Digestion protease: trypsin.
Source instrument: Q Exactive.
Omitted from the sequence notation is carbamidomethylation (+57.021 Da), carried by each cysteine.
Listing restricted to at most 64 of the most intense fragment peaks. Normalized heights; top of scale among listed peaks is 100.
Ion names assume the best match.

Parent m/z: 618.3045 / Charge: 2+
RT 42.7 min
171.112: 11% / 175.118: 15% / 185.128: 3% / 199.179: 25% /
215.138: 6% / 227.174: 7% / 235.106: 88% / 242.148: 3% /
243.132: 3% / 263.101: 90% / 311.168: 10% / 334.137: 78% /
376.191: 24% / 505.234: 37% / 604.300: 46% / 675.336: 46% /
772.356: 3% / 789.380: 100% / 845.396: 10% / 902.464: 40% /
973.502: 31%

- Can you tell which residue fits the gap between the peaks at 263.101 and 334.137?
  Taking the difference yields 71.036, in agreement with alanine (A), residue mass 71.037.

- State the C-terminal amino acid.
  That is arginine (R).

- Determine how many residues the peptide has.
  12 residues long.

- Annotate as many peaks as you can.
  171.112: internal AV; 175.118: y1; 185.128: internal AL; 235.106: a2; 263.101: b2; 334.137: b3; 376.191: y4; 505.234: y5; 604.300: y6; 675.336: y7; 772.356: y8-NH3; 789.380: y8; 902.464: y9; 973.502: y10

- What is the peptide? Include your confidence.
  DFALNAVESGGR
Estimated probability: 99%

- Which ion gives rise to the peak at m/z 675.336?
  Identity of m/z 675.336: y7 - the last 7 residues (AVESGGR), charge 1+.

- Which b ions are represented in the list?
  b2 and b3.

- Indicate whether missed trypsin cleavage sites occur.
  None were missed.